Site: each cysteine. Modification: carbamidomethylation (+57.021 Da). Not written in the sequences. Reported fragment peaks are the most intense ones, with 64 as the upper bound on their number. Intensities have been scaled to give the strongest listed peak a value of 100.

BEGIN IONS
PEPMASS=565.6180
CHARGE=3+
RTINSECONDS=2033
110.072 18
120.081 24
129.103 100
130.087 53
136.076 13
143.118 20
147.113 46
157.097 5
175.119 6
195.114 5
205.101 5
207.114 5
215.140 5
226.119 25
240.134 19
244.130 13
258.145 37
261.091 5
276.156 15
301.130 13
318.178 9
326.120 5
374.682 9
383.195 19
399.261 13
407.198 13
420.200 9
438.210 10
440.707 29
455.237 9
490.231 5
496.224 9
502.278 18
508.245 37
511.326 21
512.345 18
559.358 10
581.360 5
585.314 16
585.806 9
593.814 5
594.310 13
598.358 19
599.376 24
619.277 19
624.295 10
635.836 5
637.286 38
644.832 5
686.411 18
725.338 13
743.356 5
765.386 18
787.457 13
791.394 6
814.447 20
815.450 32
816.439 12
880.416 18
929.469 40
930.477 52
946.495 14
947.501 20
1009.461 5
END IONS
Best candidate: (carb)-LGGKLSSEDKETMEK 90%
Formula: C69H119N19O28S
Precursor error: +7.6 ppm
Bond coverage: 9 of 14
Protein: Endoplasmic reticulum chaperone BiP (HSPA5, P11021)
Location: 582-596
Organism: Homo sapiens
Observed mass: 1693.832 Da
Assignments:
| m/z | ion |
|---|---|
| 129.103 | a1+ |
| 130.087 | y1-NH3+ |
| 147.113 | y1+ |
| 637.286 | y5+ |
| 258.145 | y2-H2O+ |
| 508.245 | y4+ |
| 440.707 | y7++ |
| 383.195 | y6++ |
| 619.277 | y5-H2O+ |
| 765.386 | y6+ |
| 880.416 | y7+ |
| 276.156 | y2+ |
| 407.198 | y3+ |
| 244.130 | int(DK) |
| 594.310 | b11++ |
| 496.224 | y8-H2O++ |
| 374.682 | y6-NH3++ |
| 157.097 | b1+ |
| 261.091 | int(ME) |
| 644.832 | b12++ |
| 1009.461 | y8+ |
| 490.231 | y4-H2O+ |

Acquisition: Organism(s): Homo sapiens. enzyme=trypsin. Fragmentation: HCD.